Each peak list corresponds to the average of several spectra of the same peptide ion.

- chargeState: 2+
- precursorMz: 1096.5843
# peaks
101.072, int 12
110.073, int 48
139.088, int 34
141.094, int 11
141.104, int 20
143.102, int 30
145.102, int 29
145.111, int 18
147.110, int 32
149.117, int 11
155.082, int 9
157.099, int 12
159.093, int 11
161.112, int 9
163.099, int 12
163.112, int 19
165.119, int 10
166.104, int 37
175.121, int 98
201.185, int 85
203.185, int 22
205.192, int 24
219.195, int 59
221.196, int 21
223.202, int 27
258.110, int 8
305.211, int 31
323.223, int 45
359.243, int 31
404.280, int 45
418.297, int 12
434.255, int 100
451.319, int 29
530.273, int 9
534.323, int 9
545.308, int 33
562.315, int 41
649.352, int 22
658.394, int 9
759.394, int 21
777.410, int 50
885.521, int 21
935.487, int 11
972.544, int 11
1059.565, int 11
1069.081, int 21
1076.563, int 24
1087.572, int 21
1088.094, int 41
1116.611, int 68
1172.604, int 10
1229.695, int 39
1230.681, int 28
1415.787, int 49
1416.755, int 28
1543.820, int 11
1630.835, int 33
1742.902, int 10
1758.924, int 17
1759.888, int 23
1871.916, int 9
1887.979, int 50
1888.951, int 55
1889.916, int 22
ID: [iTRAQ8plex]-EQSQWLGSSNLLGEALR - 0.99
Modified residues: an iTRAQ 8-plex tag on the N-terminus; Matched intensity: 50%; Bonds covered: 13 of 16; Organism: Escherichia coli
Fragment ions:
imm. Q	101.07
imm. W	159.09
y1	175.12
internal GEA	258.11
cleaved tag	305.21
y3	359.24
b1	434.26
a2	534.32
y5	545.31
b2	562.32
b3	649.35
y6	658.39
b4-H2O	759.39
b4	777.41
y8	885.52
y9	972.54
y10	1059.57
b6	1076.56
precursor-H2O(2+)	1087.57
precursor-NH3(2+)	1088.09
y11	1116.61
y12	1229.70
y12 13C	1230.68
y13	1415.79
y14	1543.82
y15	1630.84
y16	1758.92
b15-NH3	1887.98

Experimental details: The sample was obtained from Escherichia coli. Fragmentation mode: HCD.